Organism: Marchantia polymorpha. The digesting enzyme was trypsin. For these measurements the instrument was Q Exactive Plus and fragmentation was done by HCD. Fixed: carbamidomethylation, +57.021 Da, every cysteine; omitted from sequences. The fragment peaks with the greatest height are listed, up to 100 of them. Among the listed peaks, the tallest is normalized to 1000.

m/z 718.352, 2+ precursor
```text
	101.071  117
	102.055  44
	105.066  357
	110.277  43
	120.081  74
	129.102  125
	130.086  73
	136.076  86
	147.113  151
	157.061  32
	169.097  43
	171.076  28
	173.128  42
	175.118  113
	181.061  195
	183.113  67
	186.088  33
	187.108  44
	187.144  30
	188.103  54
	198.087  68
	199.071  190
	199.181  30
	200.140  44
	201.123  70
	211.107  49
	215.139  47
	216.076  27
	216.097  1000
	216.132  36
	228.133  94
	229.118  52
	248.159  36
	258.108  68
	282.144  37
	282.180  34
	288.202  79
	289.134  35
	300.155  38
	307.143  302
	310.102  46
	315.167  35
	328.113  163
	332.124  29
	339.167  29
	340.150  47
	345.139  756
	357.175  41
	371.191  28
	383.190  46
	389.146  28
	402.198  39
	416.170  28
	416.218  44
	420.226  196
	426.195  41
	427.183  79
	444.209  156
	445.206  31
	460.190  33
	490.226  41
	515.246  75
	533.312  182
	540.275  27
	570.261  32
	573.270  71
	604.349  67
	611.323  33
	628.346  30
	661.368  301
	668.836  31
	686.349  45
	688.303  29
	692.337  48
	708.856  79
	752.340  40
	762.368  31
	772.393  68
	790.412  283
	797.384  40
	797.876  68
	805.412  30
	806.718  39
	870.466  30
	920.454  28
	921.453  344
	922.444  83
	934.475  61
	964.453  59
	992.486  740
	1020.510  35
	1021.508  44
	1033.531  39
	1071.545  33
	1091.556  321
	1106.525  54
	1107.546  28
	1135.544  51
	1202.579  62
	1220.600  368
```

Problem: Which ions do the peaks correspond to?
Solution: 216.097 [b2], 345.139 [b3], 992.486 [y9], 1220.600 [y11], 921.453 [y8], 1091.556 [y10], 307.143 [y2], 661.368 [y6], 790.412 [y7], 420.226 [y3], 199.071 [b2-NH3], 533.312 [y4], 328.113 [b3-NH3], 444.209 [b4], 147.113 [y1], 129.102 [y1-H2O], 101.071 [Imm-Q], 427.183 [b4-NH3], 515.246 [b5], 130.086 [y1-NH3], 201.123 [int(EV-CO)], 258.108 [int(QE)], 198.087 [b2-H2O], 604.349 [y5], 1202.579 [y11-H2O], 188.103 [a2], 229.118 [int(EV)], 211.107 [int(EV-H2O)], 102.055 [Imm-E], 426.195 [b4-H2O], 357.175 [int(QEV)], 300.155 [int(EVA)], 282.144 [int(EVA-H2O)], 289.134 [y2-H2O], 332.124 [int(AME)], 339.167 [int(QEV-H2O)], 389.146 [int(AMEG)], 371.191 [int(EGAL)]

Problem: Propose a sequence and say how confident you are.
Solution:
1. SQEVAMEGALLCK	0.99

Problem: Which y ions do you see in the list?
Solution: y1, y2, y3, y4, y5, y6, y7, y8, y9, y10 and y11.

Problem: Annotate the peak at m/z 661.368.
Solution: At m/z 661.368 the ion is y6, which denotes the last 6 residues (GALLCK), charge 1+.

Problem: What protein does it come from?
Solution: GFO/IDH/MocA-like oxidoreductase domain-containing protein (AXG93_1050s1030, A0A176VGS2), residues 198 to 210; the same sequence is also encoded elsewhere (other genes: 1).

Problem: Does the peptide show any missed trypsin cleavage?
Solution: Missed cleavages: none.